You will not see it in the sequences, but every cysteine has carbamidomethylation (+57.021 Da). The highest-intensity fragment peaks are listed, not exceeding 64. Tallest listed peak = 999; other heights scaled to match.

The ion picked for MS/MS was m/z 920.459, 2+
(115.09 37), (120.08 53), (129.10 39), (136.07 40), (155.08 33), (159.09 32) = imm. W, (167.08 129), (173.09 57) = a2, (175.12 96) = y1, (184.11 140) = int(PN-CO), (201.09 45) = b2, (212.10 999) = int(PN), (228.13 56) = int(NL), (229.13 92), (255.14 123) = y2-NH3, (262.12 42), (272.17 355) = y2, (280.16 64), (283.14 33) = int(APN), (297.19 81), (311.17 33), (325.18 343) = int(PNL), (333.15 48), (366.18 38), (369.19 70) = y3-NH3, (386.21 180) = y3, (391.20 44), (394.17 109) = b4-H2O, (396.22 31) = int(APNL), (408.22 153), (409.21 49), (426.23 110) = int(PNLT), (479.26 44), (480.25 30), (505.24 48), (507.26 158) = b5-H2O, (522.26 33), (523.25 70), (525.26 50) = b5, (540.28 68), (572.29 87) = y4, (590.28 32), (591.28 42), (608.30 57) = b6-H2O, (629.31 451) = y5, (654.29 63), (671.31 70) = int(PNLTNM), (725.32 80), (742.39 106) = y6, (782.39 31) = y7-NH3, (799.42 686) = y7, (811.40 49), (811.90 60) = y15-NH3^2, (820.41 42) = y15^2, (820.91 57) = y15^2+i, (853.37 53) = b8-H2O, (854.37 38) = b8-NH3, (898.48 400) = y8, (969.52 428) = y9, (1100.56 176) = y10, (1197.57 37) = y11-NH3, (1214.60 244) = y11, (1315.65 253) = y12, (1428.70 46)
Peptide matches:
* EAPNLTNMAVGLGWNPR	99%
Modified residues: none | Molecular formula: C80H126N24O24S | Neutral mass: 1838.903 Da

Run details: Peptides were produced with trypsin as the protease. Fragmentation by HCD; spectra measured on Q Exactive.